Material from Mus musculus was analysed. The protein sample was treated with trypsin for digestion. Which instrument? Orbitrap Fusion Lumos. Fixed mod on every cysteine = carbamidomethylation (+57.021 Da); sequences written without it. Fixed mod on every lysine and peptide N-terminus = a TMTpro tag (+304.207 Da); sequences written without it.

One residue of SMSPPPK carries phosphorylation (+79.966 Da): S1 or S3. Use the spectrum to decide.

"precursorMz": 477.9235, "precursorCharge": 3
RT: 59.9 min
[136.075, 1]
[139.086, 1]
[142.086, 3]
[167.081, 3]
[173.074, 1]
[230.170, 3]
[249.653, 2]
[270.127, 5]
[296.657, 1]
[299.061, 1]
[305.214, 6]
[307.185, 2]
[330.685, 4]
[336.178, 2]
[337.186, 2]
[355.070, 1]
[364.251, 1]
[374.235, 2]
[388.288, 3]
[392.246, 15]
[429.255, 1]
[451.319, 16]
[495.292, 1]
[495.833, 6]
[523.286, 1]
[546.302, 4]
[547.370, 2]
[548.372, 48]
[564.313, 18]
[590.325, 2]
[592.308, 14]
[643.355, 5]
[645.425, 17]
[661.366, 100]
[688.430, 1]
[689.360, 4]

The evidence from b1 at 392.246 and b2 at 523.286 fits S3 and not S1. The site of modification is S3; the peptide is SMS[Phospho]PPPK.

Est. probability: 99%
Assignments: {"y2": 548.372, "y3": 645.425, "y1": 451.319, "b1": 392.246, "b3-H3PO4": 592.308, "tag ion": 305.214, "b4-H3PO4": 689.360, "a1": 364.251, "b2": 523.286, "a2": 495.292}